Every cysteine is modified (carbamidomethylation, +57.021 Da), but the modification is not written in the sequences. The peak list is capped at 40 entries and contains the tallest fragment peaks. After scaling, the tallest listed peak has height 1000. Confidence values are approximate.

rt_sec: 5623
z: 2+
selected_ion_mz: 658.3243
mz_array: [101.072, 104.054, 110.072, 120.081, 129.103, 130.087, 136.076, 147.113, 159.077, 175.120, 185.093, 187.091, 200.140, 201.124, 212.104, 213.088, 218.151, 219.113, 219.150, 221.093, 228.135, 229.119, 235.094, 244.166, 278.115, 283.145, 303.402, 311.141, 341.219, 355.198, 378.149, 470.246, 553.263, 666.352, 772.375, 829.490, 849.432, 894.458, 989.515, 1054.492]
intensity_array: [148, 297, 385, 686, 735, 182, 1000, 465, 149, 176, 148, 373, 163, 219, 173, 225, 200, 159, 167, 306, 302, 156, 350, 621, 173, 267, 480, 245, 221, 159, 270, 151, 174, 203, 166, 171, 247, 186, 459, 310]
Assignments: 147.113 [y1], 244.166 [y2], 989.515 [y8], 213.088 [b2], 129.103 [y1-H2O], 130.087 [y1-NH3], 355.198 [y3-H2O], 185.093 [a2], 470.246 [internal-PCIV], 120.081 [imm. F]
Sequence: DPNPCIVFEPK, probability 0.90
Elemental formula: C59H90N14O18S | Mass error: +4.7 ppm | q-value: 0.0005 | Precursor neutral mass: 1314.634 Da | Residues the ladder does not order: D1-P2, P4-E9

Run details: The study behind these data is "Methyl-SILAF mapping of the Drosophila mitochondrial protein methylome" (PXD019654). Material from Drosophila melanogaster was analysed. The proteins underwent trypsin digestion. Fragmentation | HCD.